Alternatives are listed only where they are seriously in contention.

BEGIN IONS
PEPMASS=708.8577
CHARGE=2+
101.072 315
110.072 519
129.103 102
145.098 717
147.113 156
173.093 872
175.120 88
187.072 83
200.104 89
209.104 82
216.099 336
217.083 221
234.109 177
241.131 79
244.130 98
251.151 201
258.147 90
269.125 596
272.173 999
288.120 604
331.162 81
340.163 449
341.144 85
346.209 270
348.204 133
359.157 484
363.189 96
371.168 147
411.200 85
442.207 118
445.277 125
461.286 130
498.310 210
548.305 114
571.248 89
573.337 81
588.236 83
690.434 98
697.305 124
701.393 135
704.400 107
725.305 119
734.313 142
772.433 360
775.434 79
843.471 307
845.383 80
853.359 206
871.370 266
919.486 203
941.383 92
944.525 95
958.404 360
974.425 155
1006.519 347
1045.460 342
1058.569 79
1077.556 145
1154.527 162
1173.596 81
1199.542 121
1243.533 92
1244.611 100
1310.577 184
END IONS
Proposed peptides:
* TAADNTAAQQVAQK, 99%
Modified residues: none
Elemental formula: C57H97N19O23
Monoisotopic mass: 1415.7005 Da
Precursor mass error: +0.3 ppm
Intensity explained: 33%
Backbone bonds with an ion: 11 of 13
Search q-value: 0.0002
Measured neutral mass: 1415.701 Da
Peaks accounted for: immonium Q at 101.072 | y1-H2O at 129.103 | a2 at 145.098 | y1 at 147.113 | b2 at 173.093 | b3 at 244.130 | y2-NH3 at 258.147 | a4 at 331.162 | b4-H2O at 341.144 | y3 at 346.209 | b4 at 359.157 | y4 at 445.277 | y5 at 573.337 | y6 at 701.393 | y7 at 772.433 | y8 at 843.471 | y9 at 944.525 | y10 at 1058.569 | y11 at 1173.596

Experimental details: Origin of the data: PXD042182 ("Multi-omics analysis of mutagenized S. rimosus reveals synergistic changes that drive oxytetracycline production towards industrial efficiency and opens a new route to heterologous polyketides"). organism=Streptomyces rimosus subsp. rimosus. Recorded for this sample: material: cells. Proteolysis: trypsin. The measurements were made on Q Exactive HF. Peaks come from MaxQuant's processed lists, in which most multiply charged fragments are given as 1+.